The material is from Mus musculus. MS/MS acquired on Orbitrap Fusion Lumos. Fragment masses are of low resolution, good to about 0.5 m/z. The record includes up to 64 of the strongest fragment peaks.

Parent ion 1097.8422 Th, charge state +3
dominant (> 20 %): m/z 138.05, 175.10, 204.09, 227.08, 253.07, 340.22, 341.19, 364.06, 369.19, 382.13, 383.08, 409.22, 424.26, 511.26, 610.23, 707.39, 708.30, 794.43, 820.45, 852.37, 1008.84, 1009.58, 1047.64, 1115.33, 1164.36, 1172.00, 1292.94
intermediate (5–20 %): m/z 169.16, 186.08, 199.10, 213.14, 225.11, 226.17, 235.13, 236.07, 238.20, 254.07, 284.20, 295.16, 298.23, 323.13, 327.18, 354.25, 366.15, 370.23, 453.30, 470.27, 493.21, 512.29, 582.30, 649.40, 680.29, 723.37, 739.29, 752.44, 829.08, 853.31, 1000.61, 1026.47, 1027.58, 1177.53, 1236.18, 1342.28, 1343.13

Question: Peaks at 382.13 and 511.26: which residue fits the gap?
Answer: The peaks are 129.13 apart, matching glutamate (E) with residue mass 129.04.

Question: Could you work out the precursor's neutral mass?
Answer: By the relation M = (m/z − 1.00728) × 3, M is 3290.505 Da.

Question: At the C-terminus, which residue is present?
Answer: R (arginine).

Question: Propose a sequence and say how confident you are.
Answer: DHEEVLEIPDRDS[Phospho]EEELENIIGQIAYR, probability 0.99

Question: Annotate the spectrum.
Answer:
* 175.10 = y1
* 409.22 = y3
* 707.39 = y6
* 820.45 = y7
* 1047.64 = y9
* 1164.36 = y19²⁺
* 253.07 = b2
* 382.13 = b3
* 511.26 = b4
* 610.23 = b5
* 723.37 = b6
* 852.37 = b7
* 1177.53 = b10
* 235.13 = b2-H2O
* 364.06 = b3-H2O
* 493.21 = b4-H2O
* 1009.58 = b17-H3PO4²⁺
* 225.11 = a2
* 354.25 = y6²⁺ or a3
* 582.30 = b14³⁺ or a5
* 1115.33 = y18²⁺ or y19-H3PO4²⁺
* 1292.94 = b21²⁺ or y22-H3PO4²⁺
* 512.29 = b4 iso1
* 853.31 = b7 iso1

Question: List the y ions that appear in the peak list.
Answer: y1, y3, y6, y7, y9 and y19.

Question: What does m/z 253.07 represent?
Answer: The ion observed at m/z 253.07 is b2. It represents the first 2 residues (DH), charge 1+.

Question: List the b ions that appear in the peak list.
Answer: b2, b3, b4, b5, b6, b7 and b10.